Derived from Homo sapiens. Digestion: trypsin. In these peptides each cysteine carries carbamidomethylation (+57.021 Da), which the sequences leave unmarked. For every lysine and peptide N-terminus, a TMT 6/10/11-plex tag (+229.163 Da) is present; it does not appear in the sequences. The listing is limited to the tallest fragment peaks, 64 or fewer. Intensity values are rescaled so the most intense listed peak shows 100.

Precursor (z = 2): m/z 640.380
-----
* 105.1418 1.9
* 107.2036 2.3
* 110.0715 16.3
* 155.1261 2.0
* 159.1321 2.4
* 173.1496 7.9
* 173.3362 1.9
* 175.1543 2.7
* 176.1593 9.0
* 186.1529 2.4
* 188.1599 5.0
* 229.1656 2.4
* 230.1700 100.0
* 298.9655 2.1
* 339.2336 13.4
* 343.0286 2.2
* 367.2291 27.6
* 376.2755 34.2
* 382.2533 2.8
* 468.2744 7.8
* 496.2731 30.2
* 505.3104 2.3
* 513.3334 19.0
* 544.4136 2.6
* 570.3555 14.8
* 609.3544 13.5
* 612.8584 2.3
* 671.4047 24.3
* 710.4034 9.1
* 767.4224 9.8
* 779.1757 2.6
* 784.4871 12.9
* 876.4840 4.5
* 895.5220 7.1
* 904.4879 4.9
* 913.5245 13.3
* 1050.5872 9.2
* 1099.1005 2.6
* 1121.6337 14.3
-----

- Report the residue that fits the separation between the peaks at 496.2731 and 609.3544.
  Between the peaks lies a gap of 113.0813, matching leucine or isoleucine (L/I), for which the residue mass is 113.0841.

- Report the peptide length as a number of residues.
  7 residues.

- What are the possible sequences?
  HELTGHK
Confidence in the match: high, 99%

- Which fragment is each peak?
  m/z 110.0715: imm. H
m/z 230.1700: tag ion
m/z 339.2336: a1
m/z 367.2291: b1
m/z 376.2755: y1
m/z 468.2744: a2
m/z 496.2731: b2
m/z 513.3334: y2
m/z 570.3555: y3
m/z 609.3544: b3
m/z 671.4047: y4
m/z 710.4034: b4
m/z 767.4224: b5
m/z 784.4871: y5
m/z 876.4840: a6
m/z 895.5220: y6-H2O
m/z 904.4879: b6
m/z 913.5245: y6